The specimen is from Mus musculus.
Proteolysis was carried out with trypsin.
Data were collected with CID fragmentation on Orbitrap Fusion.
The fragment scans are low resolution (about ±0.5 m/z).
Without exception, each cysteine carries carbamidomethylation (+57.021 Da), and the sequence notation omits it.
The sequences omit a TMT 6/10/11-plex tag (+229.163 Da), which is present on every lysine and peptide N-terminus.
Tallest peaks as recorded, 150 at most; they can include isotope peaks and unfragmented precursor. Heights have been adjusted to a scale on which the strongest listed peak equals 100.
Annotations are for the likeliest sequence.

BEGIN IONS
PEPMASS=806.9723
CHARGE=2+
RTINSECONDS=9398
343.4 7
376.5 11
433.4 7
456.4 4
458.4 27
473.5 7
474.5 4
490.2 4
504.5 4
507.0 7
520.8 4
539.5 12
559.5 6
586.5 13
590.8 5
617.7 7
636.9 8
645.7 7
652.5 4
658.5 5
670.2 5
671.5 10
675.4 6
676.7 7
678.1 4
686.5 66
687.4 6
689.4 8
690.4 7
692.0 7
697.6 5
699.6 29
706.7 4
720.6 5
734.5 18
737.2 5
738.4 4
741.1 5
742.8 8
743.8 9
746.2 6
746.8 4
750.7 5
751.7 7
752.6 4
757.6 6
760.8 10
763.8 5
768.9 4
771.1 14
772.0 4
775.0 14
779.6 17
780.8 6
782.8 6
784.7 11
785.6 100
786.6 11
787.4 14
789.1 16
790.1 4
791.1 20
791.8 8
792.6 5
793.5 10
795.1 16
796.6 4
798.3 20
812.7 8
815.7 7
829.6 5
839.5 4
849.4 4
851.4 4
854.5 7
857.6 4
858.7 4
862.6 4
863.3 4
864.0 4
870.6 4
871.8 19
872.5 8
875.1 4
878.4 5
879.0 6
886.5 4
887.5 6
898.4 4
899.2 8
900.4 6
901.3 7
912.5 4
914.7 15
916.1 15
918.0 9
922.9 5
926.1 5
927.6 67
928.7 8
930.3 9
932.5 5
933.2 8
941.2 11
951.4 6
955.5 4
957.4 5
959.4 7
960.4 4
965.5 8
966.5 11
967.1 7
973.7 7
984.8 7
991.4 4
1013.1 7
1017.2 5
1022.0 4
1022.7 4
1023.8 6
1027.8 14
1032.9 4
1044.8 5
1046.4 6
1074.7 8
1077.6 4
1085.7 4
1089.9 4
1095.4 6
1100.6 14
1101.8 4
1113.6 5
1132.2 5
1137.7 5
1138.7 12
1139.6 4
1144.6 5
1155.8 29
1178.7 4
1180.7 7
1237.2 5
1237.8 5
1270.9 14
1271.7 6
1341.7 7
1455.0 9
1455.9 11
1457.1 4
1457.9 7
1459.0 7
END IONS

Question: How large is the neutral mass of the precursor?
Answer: 1611.930 Da; that is (m/z − 1.00728) times 2.

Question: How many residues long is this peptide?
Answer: The peptide is 9 residues long.

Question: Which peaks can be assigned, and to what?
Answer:
- b1, 343.4
- y1, 376.5
- b2, 458.4
- y2, 539.5
- b3, 586.5
- a4, 671.5
- y3, 686.5
- y3 isotope, 687.4
- b4, 699.6
- parent-H2O++, 798.3
- b5, 812.7
- y5, 914.7
- b6, 927.6
- b6 isotope, 928.7
- y6, 1027.8
- b7, 1074.7
- y7, 1155.8
- b8, 1237.8
- y8, 1270.9
- y8 isotope, 1271.7

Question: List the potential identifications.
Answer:
1) LDQLIDFYK (0.99)

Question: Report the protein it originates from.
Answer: Phosphatidylinositol 3,4,5-trisphosphate 5-phosphatase 1 (Inpp5d, Q9ES52), residues 82 to 90.

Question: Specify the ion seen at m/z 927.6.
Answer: At m/z 927.6: b6, corresponding to the first 6 residues (LDQLID), charge 1+.

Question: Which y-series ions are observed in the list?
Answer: y1, y2, y3, y5, y6, y7 and y8.